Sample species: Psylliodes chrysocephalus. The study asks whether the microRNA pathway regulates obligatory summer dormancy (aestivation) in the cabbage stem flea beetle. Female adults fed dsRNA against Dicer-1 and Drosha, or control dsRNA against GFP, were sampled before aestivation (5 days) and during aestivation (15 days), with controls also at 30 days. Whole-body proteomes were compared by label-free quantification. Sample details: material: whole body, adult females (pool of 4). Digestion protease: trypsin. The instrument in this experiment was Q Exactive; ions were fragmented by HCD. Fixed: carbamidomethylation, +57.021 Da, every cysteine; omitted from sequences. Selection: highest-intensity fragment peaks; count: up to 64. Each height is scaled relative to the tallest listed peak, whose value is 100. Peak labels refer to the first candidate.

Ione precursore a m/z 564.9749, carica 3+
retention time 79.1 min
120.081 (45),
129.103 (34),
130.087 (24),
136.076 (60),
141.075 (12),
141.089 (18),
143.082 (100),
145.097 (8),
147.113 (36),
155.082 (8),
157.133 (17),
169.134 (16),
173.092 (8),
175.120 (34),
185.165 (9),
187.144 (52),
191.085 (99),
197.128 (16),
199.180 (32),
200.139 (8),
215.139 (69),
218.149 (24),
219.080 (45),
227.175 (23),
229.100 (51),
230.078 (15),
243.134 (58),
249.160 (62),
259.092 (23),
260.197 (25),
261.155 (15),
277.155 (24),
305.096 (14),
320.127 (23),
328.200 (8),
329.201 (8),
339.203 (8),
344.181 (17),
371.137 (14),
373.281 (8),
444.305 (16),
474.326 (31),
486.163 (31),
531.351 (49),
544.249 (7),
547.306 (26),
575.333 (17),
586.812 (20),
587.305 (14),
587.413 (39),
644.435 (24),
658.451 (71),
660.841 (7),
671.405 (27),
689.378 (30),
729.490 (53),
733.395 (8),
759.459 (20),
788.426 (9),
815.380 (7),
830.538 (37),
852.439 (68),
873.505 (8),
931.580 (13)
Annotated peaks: 147.113 is y1 | 260.197 is y2 | 373.281 is y3 | 187.144 is y3^2 | 474.326 is y4 | 587.413 is y5 | 658.451 is y6 | 729.490 is y7 | 830.538 is y8 | 931.580 is y9 | 219.080 is b2 | 320.127 is b3 | 129.103 is y1-H2O | 130.087 is y1-NH3 | 544.249 is b5-H2O | 191.085 is a2 | 344.181 is TLE internal
Sequences that fit: {"SMTLEEATTAALTILK": 0.99}
PTMs: none; Chemical formula: C73H129N17O26S; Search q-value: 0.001; Source protein: Proteasome subunit alpha type (PSYICH_LOCUS7983, A0A9P0G9H0); Organism: Psylliodes chrysocephalus; Order taken from the database: S1-M2, L4-A7